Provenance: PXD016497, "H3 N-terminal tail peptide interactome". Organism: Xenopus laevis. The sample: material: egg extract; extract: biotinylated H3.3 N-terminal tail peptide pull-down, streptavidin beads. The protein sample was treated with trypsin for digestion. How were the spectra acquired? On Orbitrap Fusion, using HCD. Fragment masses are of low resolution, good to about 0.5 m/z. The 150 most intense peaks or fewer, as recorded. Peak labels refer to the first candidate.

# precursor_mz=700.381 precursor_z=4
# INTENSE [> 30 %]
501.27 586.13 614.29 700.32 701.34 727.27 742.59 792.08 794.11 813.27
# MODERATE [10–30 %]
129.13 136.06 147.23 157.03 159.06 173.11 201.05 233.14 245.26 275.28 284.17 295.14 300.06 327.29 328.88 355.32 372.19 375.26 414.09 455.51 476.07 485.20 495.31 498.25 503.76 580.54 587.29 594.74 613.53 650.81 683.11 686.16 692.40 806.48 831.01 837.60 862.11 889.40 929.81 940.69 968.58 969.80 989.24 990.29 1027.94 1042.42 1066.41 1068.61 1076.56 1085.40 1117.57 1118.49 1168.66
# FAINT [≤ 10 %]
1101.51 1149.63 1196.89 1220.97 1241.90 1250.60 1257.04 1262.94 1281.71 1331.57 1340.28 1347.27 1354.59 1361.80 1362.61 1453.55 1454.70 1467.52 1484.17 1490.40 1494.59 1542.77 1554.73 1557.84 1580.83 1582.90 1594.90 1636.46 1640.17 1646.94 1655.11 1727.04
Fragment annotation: 147.23 -> y1, 201.05 -> y2-17, 233.14 -> a2, 275.28 -> y3, 485.20 -> a4 or y9^2, 501.27 -> y5, 614.29 -> y6, 727.27 -> y7, 742.59 -> y14^2, 792.08 -> y15^2, 968.58 -> y9, 989.24 -> b8, 990.29 -> b8 13C, 1117.57 -> b9, 1118.49 -> b9 13C, 1149.63 -> b20^2, 1168.66 -> y11, 1262.94 -> b22^2, 1281.71 -> y12, 1582.90 -> y15
Peptide candidates:
#1 FIDHVFDDQVVDSLTVKIILPEGAK, high, 99%
Modifications: none; Elemental formula: C129H204N30O39; Calculated mass: 2797.4902 Da; Matched intensity: 28%; Residues the ladder does not order: F1-D8, D12-S13, T15-V16, K17-I18, P21-E22, G23-A24